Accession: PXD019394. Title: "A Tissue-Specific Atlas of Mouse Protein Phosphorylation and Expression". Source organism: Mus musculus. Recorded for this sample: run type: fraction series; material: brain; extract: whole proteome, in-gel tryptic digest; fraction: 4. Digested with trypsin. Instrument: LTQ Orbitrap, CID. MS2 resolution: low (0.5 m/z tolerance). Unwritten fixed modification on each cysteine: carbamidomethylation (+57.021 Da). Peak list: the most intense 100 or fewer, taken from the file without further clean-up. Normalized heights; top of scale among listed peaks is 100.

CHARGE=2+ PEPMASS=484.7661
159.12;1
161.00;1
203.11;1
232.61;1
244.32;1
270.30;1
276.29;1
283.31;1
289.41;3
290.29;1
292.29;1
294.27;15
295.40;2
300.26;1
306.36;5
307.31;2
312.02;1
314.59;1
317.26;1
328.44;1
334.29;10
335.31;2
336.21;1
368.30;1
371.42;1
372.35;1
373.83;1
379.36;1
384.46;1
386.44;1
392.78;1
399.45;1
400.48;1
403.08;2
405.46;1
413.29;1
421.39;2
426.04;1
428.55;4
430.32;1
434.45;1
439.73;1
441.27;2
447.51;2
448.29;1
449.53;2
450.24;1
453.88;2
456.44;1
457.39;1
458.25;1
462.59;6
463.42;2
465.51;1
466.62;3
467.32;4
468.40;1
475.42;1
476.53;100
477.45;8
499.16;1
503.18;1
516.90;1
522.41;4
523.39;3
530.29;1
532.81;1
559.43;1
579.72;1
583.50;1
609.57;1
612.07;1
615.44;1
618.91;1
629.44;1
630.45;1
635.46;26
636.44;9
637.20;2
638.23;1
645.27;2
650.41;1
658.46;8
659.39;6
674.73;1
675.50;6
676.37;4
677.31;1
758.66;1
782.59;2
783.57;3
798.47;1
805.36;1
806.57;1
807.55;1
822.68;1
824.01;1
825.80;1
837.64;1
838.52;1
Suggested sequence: WFLLDFK
Certainty: 0.90
Monoisotopic mass: 967.5167 Da; Precursor error: +0.9 ppm; Intensity explained: 28%; Neutral mass: 967.518 Da
Annotated peaks: 635.46 y5, 294.27 y2, 334.29 b2, 636.44 y5 13C, 658.46 b5-NH3, 675.50 b5, 306.36 a2, 522.41 y4, 447.51 b3